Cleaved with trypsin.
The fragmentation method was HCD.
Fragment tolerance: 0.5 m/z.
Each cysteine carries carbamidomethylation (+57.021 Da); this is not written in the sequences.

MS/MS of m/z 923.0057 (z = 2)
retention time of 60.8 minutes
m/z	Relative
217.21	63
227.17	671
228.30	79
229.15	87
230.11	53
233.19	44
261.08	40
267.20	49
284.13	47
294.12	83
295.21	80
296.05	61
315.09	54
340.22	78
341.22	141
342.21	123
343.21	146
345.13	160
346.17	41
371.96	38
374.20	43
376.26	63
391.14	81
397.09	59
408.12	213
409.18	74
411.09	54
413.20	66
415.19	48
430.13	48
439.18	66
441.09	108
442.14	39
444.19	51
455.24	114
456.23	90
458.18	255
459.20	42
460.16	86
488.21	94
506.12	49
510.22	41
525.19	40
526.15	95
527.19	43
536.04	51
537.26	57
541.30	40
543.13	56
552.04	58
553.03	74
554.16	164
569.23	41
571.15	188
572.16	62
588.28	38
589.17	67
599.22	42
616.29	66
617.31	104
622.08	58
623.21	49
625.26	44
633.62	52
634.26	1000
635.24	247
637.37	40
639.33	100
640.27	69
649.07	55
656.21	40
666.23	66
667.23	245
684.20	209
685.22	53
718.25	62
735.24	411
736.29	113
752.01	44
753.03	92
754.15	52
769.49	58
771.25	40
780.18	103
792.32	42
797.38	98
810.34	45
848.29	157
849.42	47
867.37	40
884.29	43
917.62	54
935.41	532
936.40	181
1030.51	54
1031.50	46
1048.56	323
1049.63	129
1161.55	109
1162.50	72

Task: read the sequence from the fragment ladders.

The neutral mass of the precursor (m/z 923.0057, 2+) is 1843.997 Da.

y series (read from the C-terminus; start 19.018, water plus a proton):
y2 294.12: +275.10 = a gap that may be C(+57.02) + D, or F + K/Q, or K/Q + M(+15.99) (this step gives no order)
y3 408.12: +114.00 = N
y4 537.26: +129.14 = E
y5 634.26: +97.00 = P
y6 735.24: +100.98 = T
y7 848.29: +113.05 = L/I
y8 935.41: +87.12 = S
y9 1048.56: +113.15 = L/I
y10 1161.55: +112.99 = L/I
Delta (MH+ - last y): 683.45 = a gap that this step does not resolve

b ions in order from the N-terminus, measured from a proton (1.007):
b2 227.17: +226.16 = a gap that may be E + P, or L/I + L/I (this step gives no order)
b3 340.22: +113.05 = L/I
b4 455.24: +115.02 = D
b5 569.23: +113.99 = N
b6 684.20: +114.97 = D
b7 797.38: +113.18 = L/I

What the steps support is {226.16}LDNDLLSLTPEN{275.10}; they leave the rest open. L is written for L/I.

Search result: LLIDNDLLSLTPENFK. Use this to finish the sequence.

226.16 Da is LL, whose residues add up to 226.168.
275.10 Da is FK, whose residues add up to 275.163.
The whole peptide comes to 1843.993 Da, against 1843.997 measured.

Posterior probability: 99%
Interpreted peaks: 227.17 = b2, 294.12 = y2, 340.22 = b3, 391.14 = y3-NH3, 408.12 = y3, 409.18 = y3+i, 455.24 = b4, 537.26 = y4, 541.30 = a5, 569.23 = b5, 616.29 = y5-H2O, 634.26 = y5, 635.24 = y5+i, 656.21 = a6, 666.23 = b6-H2O, 667.23 = b6-NH3, 684.20 = b6, 685.22 = b6+i, 718.25 = y6-NH3, 735.24 = y6, 736.29 = y6+i, 797.38 = b7, 848.29 = y7, 849.42 = y7+i, 935.41 = y8, 936.40 = y8+i, 1030.51 = y9-H2O, 1048.56 = y9, 1049.63 = y9+i, 1161.55 = y10, 1162.50 = y10+i